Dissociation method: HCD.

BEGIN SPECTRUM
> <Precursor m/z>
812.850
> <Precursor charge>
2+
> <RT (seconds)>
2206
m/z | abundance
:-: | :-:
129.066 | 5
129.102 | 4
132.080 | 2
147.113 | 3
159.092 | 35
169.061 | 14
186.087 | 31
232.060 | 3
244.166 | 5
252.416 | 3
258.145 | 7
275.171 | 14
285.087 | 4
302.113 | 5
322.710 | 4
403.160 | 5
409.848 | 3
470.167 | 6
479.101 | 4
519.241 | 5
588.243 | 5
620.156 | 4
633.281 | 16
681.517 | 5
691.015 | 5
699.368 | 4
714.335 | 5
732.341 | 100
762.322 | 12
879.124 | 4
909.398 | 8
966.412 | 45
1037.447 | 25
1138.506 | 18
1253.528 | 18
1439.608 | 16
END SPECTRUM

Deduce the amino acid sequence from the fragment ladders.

The neutral mass calculated from the precursor m/z 812.850 and charge 2+ is 1623.685 Da.

From the C-terminus, the y series, with water plus one proton (19.018) as its origin:
y1 147.113: +128.095 = K
y2 275.171: +128.058 = Q
y4 519.241: +244.070 = maybe D + E, or M(+15.99) + P; order not shown
y5 633.281: +114.040 = N
y6 762.322: +129.041 = E
y7 909.398: +147.076 = F
y8 966.412: +57.014 = G
y9 1037.447: +71.035 = A
y10 1138.506: +101.059 = T
y11 1253.528: +115.022 = D
y12 1439.608: +186.080 = W
Mass difference, last y ion to MH+: 185.08 = maybe A + N, or G + Q; order not shown

Beginning at a proton (1.007), read the b ions from the N-terminus:
b2 186.087: +185.080 = maybe A + N, or G + Q; order not shown
b(n) 588.243: +402.156 = an unresolved gap

Combined: <gap 185.080>WDTAGFEN<gap 244.070>QK. These steps give only the mass of each gap.

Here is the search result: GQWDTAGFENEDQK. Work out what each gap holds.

185.080: GQ, 185.080 by calculation
244.070: ED, 244.070 by calculation
Peptide mass: 1623.680 Da (calculated).

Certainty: 0.99
Identified fragments:
129.07,internal AG
129.10,y1-H2O
147.11,y1
159.09,Imm-W
169.06,b2-NH3
186.09,b2
258.15,y2-NH3
275.17,y2
302.11,internal WD
403.16,internal WDT
470.17,b4-NH3
519.24,y4
588.24,b5
633.28,y5
762.32,y6
909.40,y7
966.41,y8
1037.45,y9
1138.51,y10
1253.53,y11
1439.61,y12